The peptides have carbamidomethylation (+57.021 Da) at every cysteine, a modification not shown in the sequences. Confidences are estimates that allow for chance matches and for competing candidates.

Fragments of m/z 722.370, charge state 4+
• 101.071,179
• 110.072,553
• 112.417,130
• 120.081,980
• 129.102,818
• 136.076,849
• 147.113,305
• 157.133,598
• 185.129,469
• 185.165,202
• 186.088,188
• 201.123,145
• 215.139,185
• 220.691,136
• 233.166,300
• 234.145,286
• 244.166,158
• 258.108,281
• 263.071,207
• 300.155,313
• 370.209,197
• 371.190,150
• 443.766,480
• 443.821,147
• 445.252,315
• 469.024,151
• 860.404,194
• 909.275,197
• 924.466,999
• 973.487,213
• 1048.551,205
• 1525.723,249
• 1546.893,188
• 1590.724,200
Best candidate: IADALNAALVDM[Oxidation]EQIQIHPTVEYTSK [0.60] / something unlisted [0.40]
Fragment annotation: {"y1": 147.113, "y2": 234.145, "y8": 924.466, "b2": 185.129, "b3": 300.155, "b4": 371.190, "y1-H2O": 129.102, "b18-NH3 2+": 973.487, "a2": 157.133, "int. NA": 186.088, "int. TV": 201.123, "int. EQ": 258.108, "int. DM[Oxidation]": 263.071, "int. QIQ": 370.209, "imm. Q": 101.071, "imm. H": 110.072, "imm. Y": 136.076}

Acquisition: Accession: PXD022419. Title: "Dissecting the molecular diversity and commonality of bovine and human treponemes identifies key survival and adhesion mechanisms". Sample conditions: material: cell pellet. Protease for the digest: trypsin. MS instrument: Q Exactive.